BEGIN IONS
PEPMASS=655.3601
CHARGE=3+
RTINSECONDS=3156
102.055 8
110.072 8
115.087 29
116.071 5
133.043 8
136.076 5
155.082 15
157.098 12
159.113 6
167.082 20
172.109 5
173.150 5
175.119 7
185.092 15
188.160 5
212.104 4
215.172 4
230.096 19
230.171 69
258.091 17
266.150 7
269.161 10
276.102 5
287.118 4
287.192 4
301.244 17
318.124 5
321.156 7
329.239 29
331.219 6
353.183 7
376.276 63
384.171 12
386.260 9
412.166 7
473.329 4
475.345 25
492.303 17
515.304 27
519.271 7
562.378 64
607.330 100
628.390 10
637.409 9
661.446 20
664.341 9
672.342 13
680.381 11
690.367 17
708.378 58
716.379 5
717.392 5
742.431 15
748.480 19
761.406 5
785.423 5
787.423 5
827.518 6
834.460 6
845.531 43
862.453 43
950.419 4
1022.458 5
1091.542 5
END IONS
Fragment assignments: immonium C(cam) 133.043; immonium Y 136.076; internal-PG 155.082; internal-PS-CO 157.098; internal-PS-H2O 167.082; internal-PS 185.092; internal-PC[+57.0215]-CO 230.096; whole tag 230.171; internal-PC[+57.0215] 258.091; a1 301.244; b1 329.239; internal-TPGP 353.183; y1 376.276; internal-PGPC[+57.0215] 412.166; y2 475.345; b2 492.303; y3 562.378; b3 607.330; y4 661.446; a4 680.381; b4-H2O 690.367; b4 708.378; y5 748.480; b5-H2O 787.423; y6-H2O 827.518; a6 834.460; y6 845.531; b6 862.453
Proposed peptide: [+229.1629]-VYDTPGPC[+57.0215]PSVSVK[+229.1629] (99%)
Modifications: a TMT 6/10/11-plex tag on the N-terminus, carbamidomethylation on C8 and a TMT 6/10/11-plex tag on K14; Chemical formula: C82[13C]8H144N18[15N]2O26S; Theoretical neutral mass: 1963.0490 Da; Precursor error: +4.8 ppm; Matched intensity: 72%; Backbone bonds with an ion: 11 of 13; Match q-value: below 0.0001; Protein match: Titin (Ttn, A2ASS6); Location: 31323-31336; Taxon: Mus musculus; Residues whose order the peaks leave open: P5-G6, P7-C8

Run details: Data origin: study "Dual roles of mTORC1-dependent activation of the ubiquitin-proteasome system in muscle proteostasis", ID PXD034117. Organism(s): Mus musculus. Conditions of this sample: material: skeletal muscle. For digestion, trypsin was used. Spectra from Q Exactive HF.